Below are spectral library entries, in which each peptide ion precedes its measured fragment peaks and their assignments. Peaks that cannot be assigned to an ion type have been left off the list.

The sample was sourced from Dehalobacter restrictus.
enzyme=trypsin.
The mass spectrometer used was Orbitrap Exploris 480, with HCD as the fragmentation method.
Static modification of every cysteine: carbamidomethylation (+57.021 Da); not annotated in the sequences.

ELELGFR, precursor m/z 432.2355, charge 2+
112.087: 5 (imm. R-NH3)
120.081: 100 (imm. F)
158.092: 12 (y1-NH3)
175.119: 48 (y1)
215.139: 68 (a2)
225.124: 25 (b2-H2O)
243.134: 12 (b2)
322.187: 10 (y2)
354.167: 7 (b3-H2O)
362.183: 7 (y3-NH3)
379.209: 89 (y3)
475.264: 4 (y4-NH3)
492.293: 64 (y4)
603.325: 27 (y5-H2O)
621.334: 65 (y5)
734.422: 5 (y6)
Certainty: high, 99%